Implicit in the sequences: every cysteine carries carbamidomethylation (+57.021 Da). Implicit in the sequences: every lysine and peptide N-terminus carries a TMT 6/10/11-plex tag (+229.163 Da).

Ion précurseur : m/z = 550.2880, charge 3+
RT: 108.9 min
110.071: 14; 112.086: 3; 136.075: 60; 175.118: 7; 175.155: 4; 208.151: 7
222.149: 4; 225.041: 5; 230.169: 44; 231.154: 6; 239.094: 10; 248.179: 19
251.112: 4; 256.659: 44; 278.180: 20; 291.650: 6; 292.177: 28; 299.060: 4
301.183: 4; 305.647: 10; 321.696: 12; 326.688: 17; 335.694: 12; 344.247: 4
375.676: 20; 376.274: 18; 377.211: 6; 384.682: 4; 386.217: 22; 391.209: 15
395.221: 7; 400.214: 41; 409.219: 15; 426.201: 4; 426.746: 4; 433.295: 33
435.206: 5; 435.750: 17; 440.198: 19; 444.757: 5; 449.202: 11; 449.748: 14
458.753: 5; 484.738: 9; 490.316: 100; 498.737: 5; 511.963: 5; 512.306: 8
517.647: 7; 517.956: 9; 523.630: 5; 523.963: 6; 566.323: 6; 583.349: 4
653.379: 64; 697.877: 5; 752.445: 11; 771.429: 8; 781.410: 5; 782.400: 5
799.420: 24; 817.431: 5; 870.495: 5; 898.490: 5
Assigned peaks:
m/z 376.274: y1 +K
m/z 433.295: y2 +G
m/z 490.316: y3 +G
m/z 653.379: y4 +Y
m/z 752.445: y5 +V
m/z 222.149: b2²⁺ +RG
m/z 305.647: b3²⁺ +S[Phospho]
m/z 384.682: b5²⁺ +AS
m/z 449.202: b6²⁺ +E
m/z 498.737: b7²⁺ +V
m/z 512.306: b3-H3PO4
m/z 256.659: b3-H3PO4²⁺
m/z 583.349: b4-H3PO4
m/z 292.177: b4-H3PO4²⁺
m/z 335.694: b5-H3PO4²⁺
m/z 375.676: b5-H2O²⁺
m/z 799.420: b6-H3PO4
m/z 400.214: b6-H3PO4²⁺
m/z 440.198: b6-H2O²⁺
m/z 898.490: b7-H3PO4
m/z 449.748: b7-H3PO4²⁺
m/z 112.086: immonium R-NH3
m/z 136.075: immonium Y
m/z 230.169: cleaved tag
Peptide: RGS[Phospho]ASEVYGGK
Est. probability: 0.98
Precursor error: +2.1 ppm
Bond coverage: 8 of 10
Protein match: TmcB/TmcC TPR repeats domain-containing protein (CHLRE_01g004157v5, A0A2K3E4W9)
Location: 2090-2100
Precursor neutral mass: 1647.842 Da
Order not shown by the fragments: R1-G2, A4-S5

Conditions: The sample was prepared from Chlamydomonas reinhardtii. Enzyme: trypsin. Fragmented using HCD.